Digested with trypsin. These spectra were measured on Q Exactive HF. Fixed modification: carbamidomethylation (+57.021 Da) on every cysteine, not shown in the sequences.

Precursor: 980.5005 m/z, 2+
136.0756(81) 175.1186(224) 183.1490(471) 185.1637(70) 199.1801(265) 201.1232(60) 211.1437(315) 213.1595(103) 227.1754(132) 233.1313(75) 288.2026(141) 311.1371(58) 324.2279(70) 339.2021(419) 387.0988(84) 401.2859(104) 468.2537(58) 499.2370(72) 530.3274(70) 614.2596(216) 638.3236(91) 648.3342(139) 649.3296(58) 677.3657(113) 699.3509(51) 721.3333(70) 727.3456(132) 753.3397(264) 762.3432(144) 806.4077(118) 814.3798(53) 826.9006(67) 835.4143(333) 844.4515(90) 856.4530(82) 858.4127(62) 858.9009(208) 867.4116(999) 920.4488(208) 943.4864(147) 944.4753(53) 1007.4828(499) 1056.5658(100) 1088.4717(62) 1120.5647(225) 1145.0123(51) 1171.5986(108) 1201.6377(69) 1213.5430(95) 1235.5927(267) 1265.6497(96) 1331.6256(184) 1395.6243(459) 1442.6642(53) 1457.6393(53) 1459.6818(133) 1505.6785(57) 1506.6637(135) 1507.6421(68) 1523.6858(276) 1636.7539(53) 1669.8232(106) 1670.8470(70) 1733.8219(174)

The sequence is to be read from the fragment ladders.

The precursor has m/z 980.5005 and charge 2+, which gives a neutral mass of 1958.986 Da.

The y series goes from the C-terminus, and its starting value is water plus a proton (19.018):
y1 175.1186: +156.1008 = R
y2 288.2026: +113.0840 = L/I
y3 401.2859: +113.0833 = L/I
y4 530.3274: +129.0415 = E
y5 677.3657: +147.0383 = M(+15.99)
y6 806.4077: +129.0420 = E
y7 920.4488: +114.0411 = N
y8 1007.4828: +87.0340 = S
y9 1120.5647: +113.0819 = L/I
y10 1235.5927: +115.0280 = D
y11 1395.6243: +160.0316 = C(+57.02)
y12 1523.6858: +128.0615 = Q
y13 1636.7539: +113.0681 = L/I
y14 1733.8219: +97.0680 = P
Last y -> MH+ (whole peptide): 226.17 = a mass that would fit L/I + L/I

b series read N-terminus first; origin at a proton (1.007):
b2 227.1754: +226.1681 = a mass that would fit L/I + L/I
b3 324.2279: +97.0525 = P

These singly charged ions give only part of the sequence: [226.1681]PLQCDLSNEM[+15.9949]ELLR. Any L could be I.

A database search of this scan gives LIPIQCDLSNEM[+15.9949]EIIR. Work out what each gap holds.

226.1681 Da is LI, whose residues add up to 226.168.
Calculated mass 1958.981 Da; observed 1958.986 Da.

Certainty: firm
Fragment matches:
* 175.1186 = y1 +R
* 288.2026 = y2 +I
* 401.2859 = y3 +I
* 530.3274 = y4 +E
* 677.3657 = y5 +M[+15.9949]
* 806.4077 = y6 +E
* 920.4488 = y7 +N
* 1007.4828 = y8 +S
* 1120.5647 = y9 +L
* 1235.5927 = y10 +D
* 1395.6243 = y11 +C
* 1523.6858 = y12 +Q
* 762.3432 = y12++
* 1636.7539 = y13 +I
* 1733.8219 = y14 +P
* 867.4116 = y14++
* 227.1754 = b2 +LI
* 324.2279 = b3 +P
* 856.4530 = y7-CH4SO
* 943.4864 = y8-CH4SO
* 1056.5658 = y9-CH4SO
* 1171.5986 = y10-CH4SO
* 1331.6256 = y11-CH4SO
* 1459.6818 = y12-CH4SO
* 1505.6785 = y12-H2O
* 1506.6637 = y12-NH3
* 753.3397 = y12-H2O++
* 1669.8232 = y14-CH4SO
* 835.4143 = y14-CH4SO++
* 858.4127 = y14-H2O++
* 858.9009 = y14-NH3++
* 199.1801 = a2
* 183.1490 = internal-IP-CO
* 201.1232 = internal-LS
* 211.1437 = internal-IP
* 339.2021 = internal-PIQ
* 614.2596 = internal-PIQCD
* 727.3456 = internal-PIQCDL